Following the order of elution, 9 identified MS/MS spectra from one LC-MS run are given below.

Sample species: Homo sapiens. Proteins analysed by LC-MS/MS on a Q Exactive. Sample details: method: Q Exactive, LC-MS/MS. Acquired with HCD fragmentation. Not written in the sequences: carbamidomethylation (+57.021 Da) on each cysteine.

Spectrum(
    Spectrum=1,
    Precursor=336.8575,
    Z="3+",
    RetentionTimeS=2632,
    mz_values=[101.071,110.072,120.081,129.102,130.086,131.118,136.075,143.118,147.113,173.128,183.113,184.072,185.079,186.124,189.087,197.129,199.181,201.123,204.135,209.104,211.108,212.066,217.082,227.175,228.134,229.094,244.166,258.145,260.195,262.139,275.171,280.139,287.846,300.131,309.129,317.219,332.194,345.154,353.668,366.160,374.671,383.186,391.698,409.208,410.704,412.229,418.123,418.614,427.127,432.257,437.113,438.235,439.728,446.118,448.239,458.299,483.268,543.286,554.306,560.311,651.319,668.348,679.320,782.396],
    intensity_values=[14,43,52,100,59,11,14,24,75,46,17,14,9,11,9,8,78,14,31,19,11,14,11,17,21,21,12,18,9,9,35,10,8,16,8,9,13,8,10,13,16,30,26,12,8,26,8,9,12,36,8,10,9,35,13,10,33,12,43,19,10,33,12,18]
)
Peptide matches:
1) LLNNAAHAGK: 0.99
Peak annotations: Imm-H 110.072 | y1-H2O 129.102 | y1-NH3 130.086 | y1 147.113 | y2-H2O 186.124 | a2 199.181 | y2 204.135 | int. AH 209.104 | b2 227.175 | int. LN 228.134 | int. NN 229.094 | y3-NH3 258.145 | y3 275.171 | int. AAH 280.139 | int. NNA 300.131 | y8-NH3²⁺ 383.186 | y8²⁺ 391.698 | y4 412.229 | b4-NH3 438.235 | y9-NH3²⁺ 439.728 | y9²⁺ 448.239 | y5 483.268 | y6 554.306 | y7-NH3 651.319 | y7 668.348 | y8 782.396

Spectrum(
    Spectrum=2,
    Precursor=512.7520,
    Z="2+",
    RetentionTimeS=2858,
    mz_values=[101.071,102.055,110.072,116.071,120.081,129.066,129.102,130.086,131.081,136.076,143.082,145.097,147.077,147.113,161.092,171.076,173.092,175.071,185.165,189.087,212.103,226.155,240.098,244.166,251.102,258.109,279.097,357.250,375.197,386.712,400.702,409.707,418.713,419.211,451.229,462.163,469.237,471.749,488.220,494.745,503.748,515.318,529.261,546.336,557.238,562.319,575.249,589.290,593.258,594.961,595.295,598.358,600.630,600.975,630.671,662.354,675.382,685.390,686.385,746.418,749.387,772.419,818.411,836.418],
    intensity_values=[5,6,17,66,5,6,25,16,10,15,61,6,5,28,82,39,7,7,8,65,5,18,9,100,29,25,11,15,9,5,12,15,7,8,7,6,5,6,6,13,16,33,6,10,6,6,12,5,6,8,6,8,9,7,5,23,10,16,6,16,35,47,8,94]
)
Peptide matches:
1) STSSM(+15.99)GTLPK: 0.99
Peak annotations: y1-H2O 129.102 | y1-NH3 130.086 | int. SS-CO 147.077 | y1 147.113 | a2 161.092 | b2-H2O 171.076 | int. SS 175.071 | b2 189.087 | y2-H2O 226.155 | y2 244.166 | b3-H2O 258.109 | y3 357.250 | y7²⁺ 375.197 | y8-CH4SO²⁺ 386.712 | y8-H2O²⁺ 409.707 | y8²⁺ 418.713 | y8²⁺ isotope 419.211 | y9²⁺ 469.237 | prec-H2O²⁺ 503.748 | y5 515.318 | y6-CH4SO 598.358 | y6 662.354 | y7-CH4SO 685.390 | y7 749.387 | y8-CH4SO 772.419 | y8-H2O 818.411 | y8 836.418

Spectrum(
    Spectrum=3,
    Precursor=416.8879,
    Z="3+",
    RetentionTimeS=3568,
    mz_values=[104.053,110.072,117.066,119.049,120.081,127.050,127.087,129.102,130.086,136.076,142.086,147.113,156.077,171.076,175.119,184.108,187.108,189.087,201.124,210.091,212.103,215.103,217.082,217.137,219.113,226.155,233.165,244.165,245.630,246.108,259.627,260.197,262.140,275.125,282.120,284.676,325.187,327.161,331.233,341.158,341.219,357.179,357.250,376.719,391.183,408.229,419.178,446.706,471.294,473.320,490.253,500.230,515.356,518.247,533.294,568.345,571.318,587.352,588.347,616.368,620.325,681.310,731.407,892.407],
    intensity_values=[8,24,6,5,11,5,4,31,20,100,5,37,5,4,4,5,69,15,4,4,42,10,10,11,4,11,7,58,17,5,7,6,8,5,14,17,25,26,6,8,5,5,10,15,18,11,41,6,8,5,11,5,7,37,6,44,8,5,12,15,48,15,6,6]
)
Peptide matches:
1) SGHHVYPNLPK: 0.99
Peak annotations: Imm-H 110.072 | a2 117.066 | b2-H2O 127.050 | y1-H2O 129.102 | y1-NH3 130.086 | Imm-Y 136.076 | y1 147.113 | int. PN-CO 184.108 | b4²⁺ 210.091 | int. PN 212.103 | y2-H2O 226.155 | y2 244.165 | b5²⁺ 259.627 | int. HH 275.125 | b3 282.120 | y5²⁺ 284.676 | int. PNL 325.187 | b6²⁺ 341.158 | y3 357.250 | a4 391.183 | b4 419.178 | b8²⁺ 446.706 | y4 471.294 | a5 490.253 | b5 518.247 | y5 568.345 | b6 681.310 | y6 731.407 | b8 892.407

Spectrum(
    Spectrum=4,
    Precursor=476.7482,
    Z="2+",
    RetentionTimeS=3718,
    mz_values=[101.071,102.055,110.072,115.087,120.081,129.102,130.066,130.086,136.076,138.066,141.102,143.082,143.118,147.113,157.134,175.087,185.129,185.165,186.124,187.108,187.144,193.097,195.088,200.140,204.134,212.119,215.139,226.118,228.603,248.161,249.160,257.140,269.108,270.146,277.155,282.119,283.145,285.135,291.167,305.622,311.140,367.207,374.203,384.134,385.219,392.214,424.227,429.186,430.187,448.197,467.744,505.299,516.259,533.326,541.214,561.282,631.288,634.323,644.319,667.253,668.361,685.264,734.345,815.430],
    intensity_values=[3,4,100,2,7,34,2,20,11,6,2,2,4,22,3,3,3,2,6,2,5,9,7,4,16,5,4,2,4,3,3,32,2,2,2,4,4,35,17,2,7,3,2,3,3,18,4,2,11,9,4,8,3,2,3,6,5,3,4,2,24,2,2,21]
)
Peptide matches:
1) HFYLTSGK: 0.99
Peak annotations: Imm-H 110.072 | Imm-F 120.081 | y1-H2O 129.102 | y1-NH3 130.086 | Imm-Y 136.076 | y1 147.113 | y2-H2O 186.124 | y2-NH3 187.108 | int. LT-CO 187.144 | y2 204.134 | int. LT 215.139 | int. YL-CO 249.160 | a2 257.140 | int. YL 277.155 | int. FY-CO 283.145 | b2 285.135 | y3 291.167 | int. FY 311.140 | y4-H2O 374.203 | y4 392.214 | int. FYL 424.227 | b3-H2O 430.187 | b3 448.197 | prec-H2O²⁺ 467.744 | y5 505.299 | b4 561.282 | b5-H2O 644.319 | y6 668.361 | y7 815.430

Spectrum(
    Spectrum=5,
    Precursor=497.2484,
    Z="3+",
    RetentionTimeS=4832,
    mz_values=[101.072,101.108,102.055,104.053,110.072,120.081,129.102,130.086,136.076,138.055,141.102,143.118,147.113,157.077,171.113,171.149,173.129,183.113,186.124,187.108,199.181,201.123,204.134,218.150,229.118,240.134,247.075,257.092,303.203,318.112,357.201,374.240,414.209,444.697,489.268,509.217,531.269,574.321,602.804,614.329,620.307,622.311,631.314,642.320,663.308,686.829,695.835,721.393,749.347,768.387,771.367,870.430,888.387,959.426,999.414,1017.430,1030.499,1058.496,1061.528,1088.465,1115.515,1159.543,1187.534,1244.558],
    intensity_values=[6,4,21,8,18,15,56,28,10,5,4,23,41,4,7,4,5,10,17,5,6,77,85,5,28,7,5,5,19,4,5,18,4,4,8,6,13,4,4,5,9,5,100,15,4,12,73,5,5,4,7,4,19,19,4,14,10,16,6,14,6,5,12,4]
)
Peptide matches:
1) VEGAREVEMDAVGK: 0.99
Peak annotations: Imm-K 101.108 | Imm-E 102.055 | Imm-M 104.053 | y1-H2O 129.102 | y1-NH3 130.086 | int. AV-CO 143.118 | y1 147.113 | int. AV 171.113 | y2-H2O 186.124 | y2-NH3 187.108 | a2 201.123 | y2 204.134 | b2 229.118 | int. MD 247.075 | y3 303.203 | int. MDA 318.112 | y4 374.240 | int. EGAR 414.209 | y5 489.268 | y11²⁺ 602.804 | a6 614.329 | y6 620.307 | y12-H2O²⁺ 622.311 | y12²⁺ 631.314 | b6 642.320 | b13-H2O²⁺ 663.308 | y13-H2O²⁺ 686.829 | y13²⁺ 695.835 | y7 749.347 | b8 870.430 | a11 1159.543 | b11 1187.534

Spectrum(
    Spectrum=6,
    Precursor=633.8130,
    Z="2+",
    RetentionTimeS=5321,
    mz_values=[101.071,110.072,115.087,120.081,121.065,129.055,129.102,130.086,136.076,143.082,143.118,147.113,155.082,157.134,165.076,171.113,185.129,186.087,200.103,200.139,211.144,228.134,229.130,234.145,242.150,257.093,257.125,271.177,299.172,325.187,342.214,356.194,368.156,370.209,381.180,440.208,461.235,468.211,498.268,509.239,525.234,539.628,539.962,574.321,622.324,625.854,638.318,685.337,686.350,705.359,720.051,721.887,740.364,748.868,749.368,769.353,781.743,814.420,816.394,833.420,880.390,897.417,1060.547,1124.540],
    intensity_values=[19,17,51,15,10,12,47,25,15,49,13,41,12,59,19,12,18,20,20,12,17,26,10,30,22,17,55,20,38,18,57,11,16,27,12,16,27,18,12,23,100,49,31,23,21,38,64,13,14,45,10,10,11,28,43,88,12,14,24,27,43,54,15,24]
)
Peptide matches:
1) AAGGLQMIGSM(+15.99)SK: 0.99
Peak annotations: Imm-Q 101.071 | a2 115.087 | y1-H2O 129.102 | y1-NH3 130.086 | b2 143.082 | int. GL-CO 143.118 | y1 147.113 | int. GL 171.113 | int. AGG 186.087 | b3 200.103 | int. GGL 228.134 | a4 229.130 | y2 234.145 | int. LQ 242.150 | b4 257.125 | int. GLQ 299.172 | a5 342.214 | int. GGLQ 356.194 | b5 370.209 | y3 381.180 | y8-H2O²⁺ 440.208 | y5-CH4SO 461.235 | y4 468.211 | b6 498.268 | y5 525.234 | y6-CH4SO 574.321 | y6 638.318 | y7-CH4SO 705.359 | y7 769.353 | y8-CH4SO 833.420 | y8-NH3 880.390 | y8 897.417 | y11-CH4SO 1060.547 | y11 1124.540

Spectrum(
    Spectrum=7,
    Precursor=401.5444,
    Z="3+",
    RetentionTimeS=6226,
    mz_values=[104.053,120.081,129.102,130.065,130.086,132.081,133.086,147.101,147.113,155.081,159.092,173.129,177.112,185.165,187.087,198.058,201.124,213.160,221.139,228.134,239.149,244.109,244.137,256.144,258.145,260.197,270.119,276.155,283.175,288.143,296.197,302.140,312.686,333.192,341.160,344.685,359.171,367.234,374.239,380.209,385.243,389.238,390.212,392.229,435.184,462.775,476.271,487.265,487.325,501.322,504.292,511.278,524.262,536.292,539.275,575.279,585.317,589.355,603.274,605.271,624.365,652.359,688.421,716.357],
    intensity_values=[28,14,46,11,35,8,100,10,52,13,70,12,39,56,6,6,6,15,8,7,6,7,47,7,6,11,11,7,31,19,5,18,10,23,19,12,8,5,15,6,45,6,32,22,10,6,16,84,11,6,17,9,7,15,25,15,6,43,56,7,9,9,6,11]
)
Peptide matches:
1) MM(+15.99)RPALPGWK: 0.90
2) M(+15.99)MRPALPGWK: 0.10
The peaks do not settle the modification site.
Peak annotations, taking the likeliest candidate: Imm-M 104.053 | y1-H2O 129.102 | y1-NH3 130.086 | y1 147.113 | Imm-W 159.092 | y4²⁺ 244.137 | b5²⁺ 302.140 | y2 333.192 | int. PGW 341.160 | prec-CH4SO³⁺ 380.209 | y3 390.212 | b3 435.184 | y8²⁺ 462.775 | y4 487.265 | y9-CH4SO²⁺ 504.292 | y9²⁺ 536.292 | b5-CH4SO 539.275 | a5 575.279 | b5 603.274 | b6-CH4SO 652.359 | b6 716.357

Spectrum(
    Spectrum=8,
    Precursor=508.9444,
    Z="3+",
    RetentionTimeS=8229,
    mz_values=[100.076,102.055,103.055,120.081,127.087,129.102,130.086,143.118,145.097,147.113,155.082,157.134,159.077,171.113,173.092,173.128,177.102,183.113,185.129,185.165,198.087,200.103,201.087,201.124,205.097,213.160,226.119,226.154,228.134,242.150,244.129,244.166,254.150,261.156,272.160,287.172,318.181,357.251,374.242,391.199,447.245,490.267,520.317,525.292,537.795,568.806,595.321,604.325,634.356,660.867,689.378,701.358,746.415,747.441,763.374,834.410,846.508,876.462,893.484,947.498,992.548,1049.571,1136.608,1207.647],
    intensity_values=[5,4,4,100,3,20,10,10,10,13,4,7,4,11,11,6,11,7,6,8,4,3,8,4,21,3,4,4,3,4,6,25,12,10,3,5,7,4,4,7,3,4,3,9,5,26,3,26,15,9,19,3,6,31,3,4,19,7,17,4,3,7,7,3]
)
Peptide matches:
1) FGLASGVFTRDINK: 0.99
Peak annotations: Imm-F 120.081 | y1-H2O 129.102 | y1-NH3 130.086 | int. GL-CO 143.118 | y1 147.113 | int. LA-CO 157.134 | int. AS 159.077 | int. GL 171.113 | a2 177.102 | int. LA 185.129 | b2 205.097 | int. IN 228.134 | int. GLA 242.150 | y2-NH3 244.129 | int. LAS-H2O 254.150 | y2 261.156 | int. LAS 272.160 | b3 318.181 | y3 374.242 | int. SGVF 391.199 | y7²⁺ 447.245 | y9²⁺ 525.292 | y10²⁺ 568.806 | y11-H2O²⁺ 595.321 | y11²⁺ 604.325 | y12²⁺ 660.867 | y13²⁺ 689.378 | y6 746.415 | y7-NH3 876.462 | y7 893.484 | y8 992.548 | y9 1049.571 | y10 1136.608 | y11 1207.647

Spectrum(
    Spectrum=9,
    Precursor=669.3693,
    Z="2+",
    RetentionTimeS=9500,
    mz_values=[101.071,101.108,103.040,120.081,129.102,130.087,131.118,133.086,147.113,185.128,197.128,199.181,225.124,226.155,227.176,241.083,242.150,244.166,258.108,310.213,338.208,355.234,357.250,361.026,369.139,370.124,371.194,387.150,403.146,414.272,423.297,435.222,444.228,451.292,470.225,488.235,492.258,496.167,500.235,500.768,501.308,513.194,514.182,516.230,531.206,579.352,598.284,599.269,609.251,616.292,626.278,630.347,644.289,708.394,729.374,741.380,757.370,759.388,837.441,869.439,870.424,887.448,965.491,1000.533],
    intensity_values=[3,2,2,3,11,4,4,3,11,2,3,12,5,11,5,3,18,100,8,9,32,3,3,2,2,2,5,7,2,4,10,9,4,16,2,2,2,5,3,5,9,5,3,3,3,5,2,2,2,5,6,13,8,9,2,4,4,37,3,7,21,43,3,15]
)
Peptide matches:
1) (-17.03)-QIIIQEESGIPK: 0.99
Peak annotations: Imm-Q 101.071 | Imm-K 101.108 | y1-H2O 129.102 | y1-NH3 130.087 | y1 147.113 | a2 197.128 | int. II-CO 199.181 | b2 225.124 | y2-H2O 226.155 | int. II 227.176 | int. IQ 242.150 | y2 244.166 | int. QE 258.108 | a3 310.213 | b3 338.208 | int. IIQ 355.234 | y3 357.250 | int. QEE-H2O 369.139 | y7-H2O²⁺ 371.194 | int. QEE 387.150 | int. EESG 403.146 | y4 414.272 | a4 423.297 | y8-H2O²⁺ 435.222 | y8²⁺ 444.228 | b4 451.292 | y9-NH3²⁺ 492.258 | int. IQEE 500.235 | y9²⁺ 500.768 | y5 501.308 | b5 579.352 | y6 630.347 | b6 708.394 | y7-H2O 741.380 | y7 759.388 | b7 837.441 | y8-H2O 869.439 | y8-NH3 870.424 | y8 887.448 | y9 1000.533